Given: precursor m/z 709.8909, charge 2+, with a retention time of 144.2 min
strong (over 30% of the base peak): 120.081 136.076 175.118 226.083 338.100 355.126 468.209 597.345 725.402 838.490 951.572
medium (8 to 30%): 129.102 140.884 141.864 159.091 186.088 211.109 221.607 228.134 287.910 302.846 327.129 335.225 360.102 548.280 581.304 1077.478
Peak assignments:
y1+ +R 175.118
y5+ 597.345
y6+ +Q 725.402
y7+ +L 838.490
y8+ +L 951.572
b2+ +[-17.0265]-QN 226.083
b3+ +E 355.126
b4+ +L 468.209
b3-NH3+ 338.100
a3+ 327.129
Candidate: [-17.0265]-QNELLLQALTHR - 99%
PTMs: cyclisation to pyroglutamate on the N-terminus | Molecular formula: C62H103N19O19 | Bonds covered: 7 of 11 | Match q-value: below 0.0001 | Protein: Ribonuclease 3 (rnc, B4F047) | Protein's organism: Proteus mirabilis | Order not fixed by the main ion series: Q1-N2, A8-H11

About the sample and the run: The study covers Candida albicans and Proteus mirabilis HI4320. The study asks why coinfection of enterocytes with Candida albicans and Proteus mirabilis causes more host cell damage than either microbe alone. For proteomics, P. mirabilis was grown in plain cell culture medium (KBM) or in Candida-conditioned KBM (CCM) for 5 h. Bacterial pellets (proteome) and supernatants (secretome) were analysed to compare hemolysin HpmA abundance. Experimental condition: strain: HI4320; medium: KBM cell culture medium; treatment: none (unconditioned medium); time: 5 h. Proteins were cut into peptides with trypsin. Measured on Q Exactive HF.